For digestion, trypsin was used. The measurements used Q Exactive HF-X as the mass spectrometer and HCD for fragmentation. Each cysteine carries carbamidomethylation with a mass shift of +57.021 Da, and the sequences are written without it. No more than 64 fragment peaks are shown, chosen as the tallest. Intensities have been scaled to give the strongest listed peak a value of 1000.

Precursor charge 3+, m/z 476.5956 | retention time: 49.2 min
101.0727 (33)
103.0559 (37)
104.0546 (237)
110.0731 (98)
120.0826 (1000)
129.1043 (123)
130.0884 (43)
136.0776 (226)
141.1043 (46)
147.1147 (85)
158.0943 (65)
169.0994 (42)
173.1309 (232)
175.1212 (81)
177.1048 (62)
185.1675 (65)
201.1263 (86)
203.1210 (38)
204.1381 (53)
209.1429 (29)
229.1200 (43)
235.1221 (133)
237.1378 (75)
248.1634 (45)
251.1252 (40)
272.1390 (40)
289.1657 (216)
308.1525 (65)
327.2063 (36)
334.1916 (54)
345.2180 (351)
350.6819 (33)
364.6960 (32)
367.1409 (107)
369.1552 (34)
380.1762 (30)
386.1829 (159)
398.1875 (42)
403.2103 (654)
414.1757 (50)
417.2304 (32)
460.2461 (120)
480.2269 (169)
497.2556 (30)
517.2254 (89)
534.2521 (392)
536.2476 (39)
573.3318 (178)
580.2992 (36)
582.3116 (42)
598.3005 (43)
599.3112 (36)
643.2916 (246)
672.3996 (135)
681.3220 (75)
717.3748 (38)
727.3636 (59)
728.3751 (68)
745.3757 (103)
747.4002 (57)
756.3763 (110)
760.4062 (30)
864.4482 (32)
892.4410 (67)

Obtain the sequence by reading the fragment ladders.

From precursor m/z 476.5956 and charge 3+, the neutral mass comes to 1426.765 Da.

From the C-terminus, the y series, with water plus one proton (19.018) as its origin:
y1 147.1147: +128.0969 = K
y2 248.1634: +101.0487 = T
y3 345.2180: +97.0546 = P
y4 460.2461: +115.0281 = D
y5 573.3318: +113.0857 = L/I
y6 672.3996: +99.0678 = V
Mass difference, last y ion to MH+: 755.37 = an unassigned stretch

b ions in order from the N-terminus, measured from a proton (1.007):
b 367.1409: +366.1336 = an unassigned stretch
b 480.2269: +113.0860 = L/I
b 643.2916: +163.0647 = Y
b 756.3763: +113.0847 = L/I

These singly charged ions give only part of the sequence: [366.1336]LYLVLDPTK. L stands for leucine or isoleucine, which have the same mass.

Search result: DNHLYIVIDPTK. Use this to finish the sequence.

DNH weighs 366.129, for the gap of 366.1336.
Peptide mass: 1426.746 Da (calculated).

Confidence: near certain
What each peak is:
- 110.0731: immonium H
- 129.1043: y1-H2O
- 130.0884: y1-NH3
- 136.0776: immonium Y
- 147.1147: y1
- 248.1634: y2
- 327.2063: y3-H2O
- 345.2180: y3
- 367.1409: b3
- 460.2461: y4
- 480.2269: b4
- 573.3318: y5
- 643.2916: b5
- 672.3996: y6
- 756.3763: b6
Probable co-eluting peptide: YPHVTFFMNGGR [z=3] - y1 175.1212, y3 289.1657, b3 398.1875, y4 403.2103, b4 497.2556, y5 534.2521, y6 681.3220, b6 745.3757, b7 892.4410